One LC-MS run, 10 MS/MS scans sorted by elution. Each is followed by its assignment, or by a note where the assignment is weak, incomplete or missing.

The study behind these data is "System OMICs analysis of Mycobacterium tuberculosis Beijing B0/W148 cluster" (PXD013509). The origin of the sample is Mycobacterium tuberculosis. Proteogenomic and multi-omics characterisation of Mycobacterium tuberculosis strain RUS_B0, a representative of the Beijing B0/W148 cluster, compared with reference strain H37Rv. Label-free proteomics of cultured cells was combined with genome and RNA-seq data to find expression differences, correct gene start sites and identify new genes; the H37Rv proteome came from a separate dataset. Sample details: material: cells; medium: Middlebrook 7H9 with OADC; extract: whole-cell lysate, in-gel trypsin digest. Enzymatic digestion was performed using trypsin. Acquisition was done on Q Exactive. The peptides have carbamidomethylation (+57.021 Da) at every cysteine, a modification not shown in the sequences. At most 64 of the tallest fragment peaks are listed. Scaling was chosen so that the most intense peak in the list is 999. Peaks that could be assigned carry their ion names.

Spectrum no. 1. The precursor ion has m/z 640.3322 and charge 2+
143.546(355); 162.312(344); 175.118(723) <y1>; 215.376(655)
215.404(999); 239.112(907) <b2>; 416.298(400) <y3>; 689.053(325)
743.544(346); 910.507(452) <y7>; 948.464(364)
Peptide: HTMLHEDLKR
Match confidence: very likely, 90%
Alternatives: -

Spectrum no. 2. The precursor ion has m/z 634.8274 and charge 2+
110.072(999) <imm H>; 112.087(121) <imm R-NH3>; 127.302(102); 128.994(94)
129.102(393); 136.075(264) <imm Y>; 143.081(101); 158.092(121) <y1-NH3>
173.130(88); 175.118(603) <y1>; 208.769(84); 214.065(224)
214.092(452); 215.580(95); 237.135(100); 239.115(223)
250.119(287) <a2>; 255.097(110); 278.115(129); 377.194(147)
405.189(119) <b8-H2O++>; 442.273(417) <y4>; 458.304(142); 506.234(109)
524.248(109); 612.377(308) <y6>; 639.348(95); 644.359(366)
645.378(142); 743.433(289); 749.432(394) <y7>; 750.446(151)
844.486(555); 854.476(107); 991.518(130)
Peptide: NYGGQHGLPGLR
Match confidence: very likely, 90%
Alternatives: -

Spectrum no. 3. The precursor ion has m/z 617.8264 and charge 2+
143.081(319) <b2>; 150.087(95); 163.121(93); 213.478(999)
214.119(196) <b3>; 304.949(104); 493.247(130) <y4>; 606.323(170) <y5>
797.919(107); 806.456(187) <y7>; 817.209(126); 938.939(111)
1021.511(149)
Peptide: AAASGATVLCVSK
Match confidence: very likely, 90%
Alternatives: -

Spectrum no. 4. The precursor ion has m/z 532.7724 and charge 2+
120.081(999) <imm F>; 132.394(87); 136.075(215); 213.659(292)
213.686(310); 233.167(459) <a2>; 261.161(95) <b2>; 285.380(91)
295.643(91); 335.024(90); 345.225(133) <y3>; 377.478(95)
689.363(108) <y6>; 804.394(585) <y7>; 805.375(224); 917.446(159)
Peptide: FLDTNEGLR
Match confidence: very likely, 90%
Alternatives: -

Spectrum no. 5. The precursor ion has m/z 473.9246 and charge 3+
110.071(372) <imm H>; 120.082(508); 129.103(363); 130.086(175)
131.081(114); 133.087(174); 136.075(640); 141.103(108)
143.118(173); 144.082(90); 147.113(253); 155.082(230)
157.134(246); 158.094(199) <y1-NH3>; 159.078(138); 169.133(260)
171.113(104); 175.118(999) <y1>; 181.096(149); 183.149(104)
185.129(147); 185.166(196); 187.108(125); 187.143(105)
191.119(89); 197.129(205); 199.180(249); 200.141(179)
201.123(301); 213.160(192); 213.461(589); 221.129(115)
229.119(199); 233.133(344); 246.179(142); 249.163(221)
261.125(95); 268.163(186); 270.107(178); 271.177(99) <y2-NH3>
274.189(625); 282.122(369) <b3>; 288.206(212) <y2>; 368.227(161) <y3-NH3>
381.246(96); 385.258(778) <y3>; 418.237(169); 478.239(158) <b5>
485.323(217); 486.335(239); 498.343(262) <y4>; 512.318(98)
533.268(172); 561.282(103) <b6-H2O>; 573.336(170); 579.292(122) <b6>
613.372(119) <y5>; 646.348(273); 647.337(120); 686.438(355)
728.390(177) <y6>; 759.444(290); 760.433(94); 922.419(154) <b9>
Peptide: SGHPVTLDDLPLR
Match confidence: near certain, 99%
Alternatives: -

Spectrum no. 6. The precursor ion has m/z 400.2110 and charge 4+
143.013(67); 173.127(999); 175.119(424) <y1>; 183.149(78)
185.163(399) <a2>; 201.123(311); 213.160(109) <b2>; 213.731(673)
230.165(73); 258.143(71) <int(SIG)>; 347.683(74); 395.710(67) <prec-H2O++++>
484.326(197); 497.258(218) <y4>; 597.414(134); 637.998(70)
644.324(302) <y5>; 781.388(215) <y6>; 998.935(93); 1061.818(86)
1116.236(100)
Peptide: IVSIGAFEHFGHQR
Match confidence: very likely, 90%
Alternatives: -

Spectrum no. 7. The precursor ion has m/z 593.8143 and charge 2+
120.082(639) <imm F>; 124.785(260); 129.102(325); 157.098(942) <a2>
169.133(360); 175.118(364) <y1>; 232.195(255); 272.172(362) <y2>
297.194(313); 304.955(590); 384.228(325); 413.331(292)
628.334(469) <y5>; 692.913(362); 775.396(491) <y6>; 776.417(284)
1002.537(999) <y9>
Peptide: SPGGIFNELPR
Match confidence: near certain, 99%
Alternatives: -

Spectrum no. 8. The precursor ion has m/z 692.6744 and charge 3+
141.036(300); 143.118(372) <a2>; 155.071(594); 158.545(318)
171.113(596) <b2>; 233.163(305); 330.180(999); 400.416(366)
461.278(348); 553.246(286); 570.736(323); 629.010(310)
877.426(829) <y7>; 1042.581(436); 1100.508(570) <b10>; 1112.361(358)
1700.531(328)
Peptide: VAETGDREELVPMTPFER
Match confidence: toss-up, 60%
Alternatives: none of these, toss-up, 40%

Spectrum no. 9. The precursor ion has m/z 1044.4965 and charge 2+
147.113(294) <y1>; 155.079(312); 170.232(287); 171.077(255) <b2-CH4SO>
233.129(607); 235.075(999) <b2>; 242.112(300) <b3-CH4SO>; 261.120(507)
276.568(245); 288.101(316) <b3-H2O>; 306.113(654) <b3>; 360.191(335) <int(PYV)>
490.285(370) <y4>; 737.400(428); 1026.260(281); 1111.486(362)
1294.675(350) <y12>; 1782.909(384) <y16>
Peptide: M[Oxidation]SAPYVEGASIDFVDTIEK
Match confidence: very likely, 90%
Alternatives: -

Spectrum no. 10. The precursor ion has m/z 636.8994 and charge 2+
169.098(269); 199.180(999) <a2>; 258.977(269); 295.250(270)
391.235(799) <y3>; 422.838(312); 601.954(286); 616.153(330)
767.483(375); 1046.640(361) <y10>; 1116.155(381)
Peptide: IITAATVVLPFK
Match confidence: toss-up, 60%
Alternatives: none of these, toss-up, 40%